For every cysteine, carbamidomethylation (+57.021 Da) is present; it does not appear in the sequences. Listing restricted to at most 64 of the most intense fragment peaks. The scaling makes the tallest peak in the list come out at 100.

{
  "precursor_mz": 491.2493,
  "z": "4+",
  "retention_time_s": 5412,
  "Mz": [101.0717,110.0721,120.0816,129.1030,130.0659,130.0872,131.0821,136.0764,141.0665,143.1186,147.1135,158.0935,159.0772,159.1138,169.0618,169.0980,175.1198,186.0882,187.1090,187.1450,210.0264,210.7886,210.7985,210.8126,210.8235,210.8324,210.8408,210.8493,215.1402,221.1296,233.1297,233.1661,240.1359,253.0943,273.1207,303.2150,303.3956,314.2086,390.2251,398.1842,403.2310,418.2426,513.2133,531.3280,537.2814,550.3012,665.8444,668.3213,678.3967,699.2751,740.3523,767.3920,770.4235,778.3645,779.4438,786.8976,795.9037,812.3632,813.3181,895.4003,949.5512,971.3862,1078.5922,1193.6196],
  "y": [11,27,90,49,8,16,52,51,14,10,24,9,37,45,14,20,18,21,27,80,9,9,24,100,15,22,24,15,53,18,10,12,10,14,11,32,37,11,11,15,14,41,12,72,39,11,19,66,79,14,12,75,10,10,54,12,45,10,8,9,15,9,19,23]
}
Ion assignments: {"147.11": "y1", "303.22": "y2", "418.24": "y3", "531.33": "y4", "678.40": "y5", "779.44": "y6", "390.23": "y6^2", "949.55": "y8", "1078.59": "y9", "1193.62": "y10", "665.84": "y11^2", "795.90": "y13^2", "187.11": "b2", "129.10": "y1-H2O", "130.09": "y1-NH3", "786.90": "y13-H2O^2", "169.10": "b2-H2O", "240.14": "b3-H2O", "159.11": "a2", "131.08": "internal SA-CO", "141.07": "internal SA-H2O", "158.09": "internal AN-CO", "159.08": "internal SA", "186.09": "internal AN", "187.15": "internal LT-CO", "215.14": "internal LT", "253.09": "internal HD", "273.12": "internal SAN", "398.18": "internal PYH", "513.21": "internal PYHD", "699.28": "internal PYHDEG", "110.07": "immonium H", "120.08": "immonium F", "136.08": "immonium Y"}
Hits:
- VSANPYHDEGLTFIDRK (prob. 99%)
Mods: none
Formula: C87H132N24O28
Monoisotopic mass: 1960.9643 Da
Bonds covered: 12 of 16
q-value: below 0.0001

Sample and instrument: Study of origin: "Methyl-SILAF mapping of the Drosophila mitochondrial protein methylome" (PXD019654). The sample was sourced from Drosophila melanogaster. The proteins were cleaved with trypsin. Fragmentation was done with HCD.